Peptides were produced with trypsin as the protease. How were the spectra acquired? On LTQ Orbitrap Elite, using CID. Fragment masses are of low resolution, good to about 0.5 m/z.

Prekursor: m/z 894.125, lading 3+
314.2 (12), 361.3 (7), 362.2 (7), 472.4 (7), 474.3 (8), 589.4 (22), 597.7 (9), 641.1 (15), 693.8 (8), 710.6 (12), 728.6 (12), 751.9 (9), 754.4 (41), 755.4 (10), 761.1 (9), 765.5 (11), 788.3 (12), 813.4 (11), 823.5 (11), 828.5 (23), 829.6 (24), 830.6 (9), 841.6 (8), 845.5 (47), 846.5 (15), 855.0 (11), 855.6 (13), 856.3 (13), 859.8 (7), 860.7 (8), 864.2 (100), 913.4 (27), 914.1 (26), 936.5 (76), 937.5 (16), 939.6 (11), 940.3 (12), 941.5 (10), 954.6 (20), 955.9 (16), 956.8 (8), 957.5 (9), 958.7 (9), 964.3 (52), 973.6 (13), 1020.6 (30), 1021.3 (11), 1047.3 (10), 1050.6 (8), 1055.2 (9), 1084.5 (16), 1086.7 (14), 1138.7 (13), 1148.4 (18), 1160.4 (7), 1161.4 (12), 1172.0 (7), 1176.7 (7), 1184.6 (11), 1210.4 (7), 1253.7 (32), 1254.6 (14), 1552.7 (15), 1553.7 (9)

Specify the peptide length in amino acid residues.
It has 24 residues.

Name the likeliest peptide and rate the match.
[+42.0106]-AAEAQQLTVPTEAELLQGQADLWR, 0.99

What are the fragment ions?
314.2 b3; 361.3 y2; 474.3 y3; 589.4 y4; 754.4 b7; 755.4 b7 M+1; 788.3 y6; 828.5 y7-NH3; 845.5 y7; 846.5 y7 M+1; 855.6 b8; 864.2 y15^2; 936.5 b9-H2O; 937.5 b9-H2O M+1; 954.6 b9; 964.3 y17^2; 973.6 y8; 1020.6 y18^2; 1084.5 y19^2; 1086.7 y9; 1184.6 y21^2; 1253.7 b23^2

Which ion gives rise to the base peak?
The ion y15^2 gives the peak at m/z 864.2; it corresponds to the last 15 residues (PTEAELLQGQADLWR), charge 2+.

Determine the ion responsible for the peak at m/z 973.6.
The annotation at m/z 973.6 is y8, which stands for the last 8 residues (QGQADLWR), charge 1+.

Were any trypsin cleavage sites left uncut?
None.